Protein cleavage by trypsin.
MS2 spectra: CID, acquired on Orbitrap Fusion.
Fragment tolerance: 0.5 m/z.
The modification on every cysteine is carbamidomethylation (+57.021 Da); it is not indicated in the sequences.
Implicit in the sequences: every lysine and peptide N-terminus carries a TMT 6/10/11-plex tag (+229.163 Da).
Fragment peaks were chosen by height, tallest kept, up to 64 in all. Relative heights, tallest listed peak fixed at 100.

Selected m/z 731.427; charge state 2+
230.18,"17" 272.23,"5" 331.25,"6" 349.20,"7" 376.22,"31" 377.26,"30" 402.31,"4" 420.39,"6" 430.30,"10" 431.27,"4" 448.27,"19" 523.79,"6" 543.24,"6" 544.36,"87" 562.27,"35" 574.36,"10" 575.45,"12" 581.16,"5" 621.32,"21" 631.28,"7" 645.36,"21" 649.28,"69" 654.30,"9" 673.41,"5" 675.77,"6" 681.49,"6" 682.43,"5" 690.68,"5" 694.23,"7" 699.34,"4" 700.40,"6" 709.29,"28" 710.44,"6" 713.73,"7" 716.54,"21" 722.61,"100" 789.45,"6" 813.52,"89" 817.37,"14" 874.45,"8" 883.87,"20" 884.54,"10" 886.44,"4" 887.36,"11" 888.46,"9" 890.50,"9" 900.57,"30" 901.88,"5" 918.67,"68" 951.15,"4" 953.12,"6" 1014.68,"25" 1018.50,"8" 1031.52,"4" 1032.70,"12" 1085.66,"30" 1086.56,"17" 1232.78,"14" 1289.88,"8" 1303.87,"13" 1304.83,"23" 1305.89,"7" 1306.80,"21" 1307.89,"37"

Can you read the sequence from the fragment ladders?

The neutral mass calculated from the precursor m/z 731.427 and charge 2+ is 1460.839 Da.

The y ladder begins at 19.018 (water plus a proton) and is read from the C-terminus:
y1 376.22: +357.20 = K(+229.16)
y3 544.36: +168.14 = a gap (could be A + P, in either order)
y4 645.36: +101.00 = T
y5 716.54: +71.18 = A
y6 813.52: +96.98 = P
y7 900.57: +87.05 = S
y8 1014.68: +114.11 = N
y9 1085.66: +70.98 = A
Last y -> MH+ (whole peptide): 376.19 = F with the terminal +229.16

b series, read from the N-terminus, beginning at a proton (1.007):
b2 448.27: +447.26 = a gap (could be A + F, or A + M(+15.99), or M + S, after taking off the terminal +229.16, in either order)
b3 562.27: +114.00 = N
b4 649.28: +87.01 = S
b6 817.37: +168.09 = a gap (could be A + P, in either order)
b7 918.67: +101.30 = T
Difference between MH+ less water and the last b ion: 525.17 = a stretch that the mass alone does not identify

These singly charged ions give only part of the sequence: FANSPAT[168.14]K.

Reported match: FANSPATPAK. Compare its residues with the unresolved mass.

168.14 = PA (calculated 168.090)
Peptide mass: 1460.839 Da (calculated).

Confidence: very high, 99%
Fragment annotation: 722.61 -> precursor-H2O^2+, 813.52 -> y6, 544.36 -> y3, 649.28 -> b4, 918.67 -> b7, 562.27 -> b3, 376.22 -> y1, 1085.66 -> y9, 900.57 -> y7, 1014.68 -> y8, 716.54 -> y5, 645.36 -> y4, 621.32 -> a4, 448.27 -> b2, 817.37 -> b6, 430.30 -> b2-H2O or y2-NH3, 890.50 -> a7, 631.28 -> b4-H2O, 349.20 -> a1, 420.39 -> a2, 789.45 -> a6, 543.24 -> y9^2+, 699.34 -> y5-NH3